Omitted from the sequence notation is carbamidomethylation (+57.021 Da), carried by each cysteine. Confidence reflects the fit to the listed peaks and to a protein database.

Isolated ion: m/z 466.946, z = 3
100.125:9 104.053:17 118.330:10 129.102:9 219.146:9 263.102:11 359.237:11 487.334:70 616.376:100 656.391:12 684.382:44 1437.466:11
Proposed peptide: VLRPSMVEIARK [90%]
Molecular formula: C61H111N19O16S | Theoretical neutral mass: 1397.8177 Da | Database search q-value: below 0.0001 | Protein match: Protein GrpE (grpE, A0A060HU74) | Position in protein: 163-174 | Organism: Nitrososphaera viennensis | Measured neutral mass: 1397.816 Da
Labelled peaks: imm. M 104.053, y1-H2O 129.102, y4 487.334, y5 616.376, a6 656.391, b6 684.382

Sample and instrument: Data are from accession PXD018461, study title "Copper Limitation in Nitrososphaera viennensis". Sample origin: Nitrososphaera viennensis EN76. Sample conditions: strain: EN76; material: cells; treatment: copper limitation (TETA chelator); time: 13 days; extract: TRIzol protein extract. The proteins underwent trypsin digestion. Tandem mass spectra were obtained on Q Exactive Plus. The peak lists were processed by MaxQuant, which moves fragments of known charge to their 1+ m/z.